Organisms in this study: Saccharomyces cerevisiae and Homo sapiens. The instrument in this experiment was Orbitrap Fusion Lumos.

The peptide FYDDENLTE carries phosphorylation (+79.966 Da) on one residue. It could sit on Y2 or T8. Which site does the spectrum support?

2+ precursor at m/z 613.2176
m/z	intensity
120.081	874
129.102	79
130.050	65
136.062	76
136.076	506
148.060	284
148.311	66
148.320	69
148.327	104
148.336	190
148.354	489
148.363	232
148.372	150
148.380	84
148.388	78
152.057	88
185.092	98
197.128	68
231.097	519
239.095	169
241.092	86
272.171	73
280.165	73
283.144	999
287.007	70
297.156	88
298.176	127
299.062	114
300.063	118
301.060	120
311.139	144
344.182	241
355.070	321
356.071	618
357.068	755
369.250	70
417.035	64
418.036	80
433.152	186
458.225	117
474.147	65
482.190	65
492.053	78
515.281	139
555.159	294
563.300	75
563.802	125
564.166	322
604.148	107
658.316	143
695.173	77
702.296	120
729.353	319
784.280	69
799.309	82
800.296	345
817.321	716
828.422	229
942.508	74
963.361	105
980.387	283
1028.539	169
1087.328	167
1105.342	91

Checked against b2 at 311.139, b6 at 784.280 and y6 at 800.296: T8 fits, no fit for Y2. Site assignment: T8 (FYDDENLT(ph)E).

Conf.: firm
Ions assigned: immonium F at 120.08 | y1-18 at 130.05 | immonium Y at 136.08 | y1 at 148.06 | y2-98 at 231.10 | a2 at 283.14 | b2 at 311.14 | y3-98 at 344.18 | y4-98 at 458.23 | internal DDEN at 474.15 | y6-98 at 702.30 | b6 at 784.28 | y6 at 800.30 | y7-98 at 817.32 | b8-98 at 980.39